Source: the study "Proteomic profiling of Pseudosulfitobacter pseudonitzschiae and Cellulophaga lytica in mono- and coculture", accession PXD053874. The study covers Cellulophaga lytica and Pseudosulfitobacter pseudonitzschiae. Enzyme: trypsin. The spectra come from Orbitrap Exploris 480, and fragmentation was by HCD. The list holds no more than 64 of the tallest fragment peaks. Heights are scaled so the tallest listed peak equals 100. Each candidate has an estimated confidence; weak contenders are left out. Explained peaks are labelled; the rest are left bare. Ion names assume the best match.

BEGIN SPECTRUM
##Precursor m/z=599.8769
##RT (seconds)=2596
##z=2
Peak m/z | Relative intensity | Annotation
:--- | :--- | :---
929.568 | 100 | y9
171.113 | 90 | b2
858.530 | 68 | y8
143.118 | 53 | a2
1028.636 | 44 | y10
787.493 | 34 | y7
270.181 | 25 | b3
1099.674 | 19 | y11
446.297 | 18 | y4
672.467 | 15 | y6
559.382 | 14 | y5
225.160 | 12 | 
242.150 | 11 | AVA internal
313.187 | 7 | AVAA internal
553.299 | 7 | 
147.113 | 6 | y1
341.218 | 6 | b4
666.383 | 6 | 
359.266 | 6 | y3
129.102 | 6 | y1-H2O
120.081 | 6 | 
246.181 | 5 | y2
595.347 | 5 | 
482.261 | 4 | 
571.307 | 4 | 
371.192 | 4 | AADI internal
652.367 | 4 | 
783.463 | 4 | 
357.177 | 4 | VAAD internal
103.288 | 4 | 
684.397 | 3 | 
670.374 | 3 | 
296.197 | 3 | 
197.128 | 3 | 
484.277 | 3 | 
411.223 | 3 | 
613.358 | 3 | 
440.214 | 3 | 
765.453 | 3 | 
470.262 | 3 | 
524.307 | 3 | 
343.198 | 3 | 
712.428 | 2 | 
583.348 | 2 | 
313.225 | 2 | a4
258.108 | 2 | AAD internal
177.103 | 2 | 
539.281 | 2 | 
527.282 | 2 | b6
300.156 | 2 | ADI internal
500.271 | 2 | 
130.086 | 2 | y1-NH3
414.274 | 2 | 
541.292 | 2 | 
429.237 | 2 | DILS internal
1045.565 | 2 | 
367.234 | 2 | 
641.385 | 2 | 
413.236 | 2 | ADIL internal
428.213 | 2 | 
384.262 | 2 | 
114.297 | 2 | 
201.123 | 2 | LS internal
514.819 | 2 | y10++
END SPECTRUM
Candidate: VAVAADILSLVK (prob. 99%)
Mods: none
Elemental formula: C55H99N13O16
Monoisotopic mass: 1197.7333 Da
Matched intensity: 83%
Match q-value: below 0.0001
Source protein: Glycine dehydrogenase (decarboxylating) (gcvP, F0RED0)
Position in protein: 239-250
Organism: Cellulophaga lytica
Measured neutral mass: 1197.739 Da
Order not fixed by the main ion series: none